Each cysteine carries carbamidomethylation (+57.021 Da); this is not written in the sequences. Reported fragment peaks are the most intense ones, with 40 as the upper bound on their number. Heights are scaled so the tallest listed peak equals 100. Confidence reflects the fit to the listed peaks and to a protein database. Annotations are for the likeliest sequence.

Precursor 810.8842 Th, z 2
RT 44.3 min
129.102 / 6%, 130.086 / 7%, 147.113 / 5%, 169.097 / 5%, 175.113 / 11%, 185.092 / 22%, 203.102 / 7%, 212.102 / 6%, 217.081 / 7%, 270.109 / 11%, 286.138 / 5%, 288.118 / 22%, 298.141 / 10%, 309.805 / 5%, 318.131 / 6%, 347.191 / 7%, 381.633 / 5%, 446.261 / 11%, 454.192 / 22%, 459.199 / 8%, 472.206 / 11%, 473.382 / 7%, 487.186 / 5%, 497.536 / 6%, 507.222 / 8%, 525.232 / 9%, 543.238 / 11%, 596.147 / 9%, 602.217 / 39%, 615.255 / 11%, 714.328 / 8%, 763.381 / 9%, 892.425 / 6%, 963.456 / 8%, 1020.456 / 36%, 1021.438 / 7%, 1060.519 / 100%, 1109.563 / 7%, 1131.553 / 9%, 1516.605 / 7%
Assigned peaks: 147.113 (y1) | 347.191 (y3) | 446.261 (y4) | 763.381 (y7) | 892.425 (y8) | 963.456 (y9) | 1060.519 (y10) | 1131.553 (y11) | 203.102 (b2) | 129.102 (y1-H2O) | 130.086 (y1-NH3) | 185.092 (b2-H2O) | 286.138 (b3-H2O) | 472.206 (b5-H2O) | 543.238 (b6-H2O) | 169.097 (internal AP) | 217.081 (internal TD) | 270.109 (internal TDA-H2O) | 288.118 (internal TDA) | 298.141 (internal PAE) | 318.131 (internal TTD)
Suggested sequence: TTTDAAPAESTEVAEK (confidence 0.99)
PTMs: none
Precursor error: +0.8 ppm
Cleavages seen: 9 of 15
Protein: PH domain-containing protein (CKM354_000363300, A0A9P3CBN7)
Precursor neutral mass: 1619.754 Da
Termini: one end was not made by the enzyme

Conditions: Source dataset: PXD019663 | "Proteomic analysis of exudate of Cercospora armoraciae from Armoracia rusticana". Sample organism: Cercospora armoraciae. Experimental condition: material: hyphal exudate droplets; medium: potato dextrose agar; time: 20 days growth. Enzyme: trypsin. Source instrument: Orbitrap Fusion Lumos.